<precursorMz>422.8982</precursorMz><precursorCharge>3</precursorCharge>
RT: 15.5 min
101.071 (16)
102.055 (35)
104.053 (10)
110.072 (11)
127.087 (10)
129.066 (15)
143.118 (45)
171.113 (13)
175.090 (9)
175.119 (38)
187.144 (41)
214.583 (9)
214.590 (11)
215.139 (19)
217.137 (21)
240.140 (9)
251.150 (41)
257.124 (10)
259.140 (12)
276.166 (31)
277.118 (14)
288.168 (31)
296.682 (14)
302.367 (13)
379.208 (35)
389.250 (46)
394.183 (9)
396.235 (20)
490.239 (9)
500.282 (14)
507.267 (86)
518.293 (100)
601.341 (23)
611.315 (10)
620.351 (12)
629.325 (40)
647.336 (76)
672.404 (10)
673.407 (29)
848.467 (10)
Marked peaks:
175.119 y(1)
276.166 y(2)
389.250 y(3)
518.293 y(4)
647.336 y(5)
251.150 b(2)
379.208 b(3)
507.267 b(4)
620.351 b(5)
259.140 y(2)-NH3
500.282 y(4)-H2O
629.325 y(5)-H2O
490.239 b(4)-NH3
187.144 LT-CO internal
215.139 LT internal
257.124 QQ internal
394.183 HQQ internal
101.071 Q immonium
102.055 E immonium
110.072 H immonium
Best match: IHQQIEELTR
Reliability: 99%
Modifications: none
Chemical formula: C54H91N17O18
Theoretical neutral mass: 1265.6728 Da
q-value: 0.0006
Residues whose order the peaks leave open: I1-H2

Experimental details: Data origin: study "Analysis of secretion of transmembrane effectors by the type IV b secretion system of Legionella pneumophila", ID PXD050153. Sample organism: Legionella pneumophila. Sucrose gradient membrane fractionation into 12 fractions, optional 8 M urea extraction, SDS-PAGE, in-gel trypsin/chymotrypsin digestion; Easy-nLC 1200 reversed phase 57 or 87 min gradient, Q Exactive HF data-dependent HCD. The digesting enzyme was trypsin. Fragmentation was done with HCD.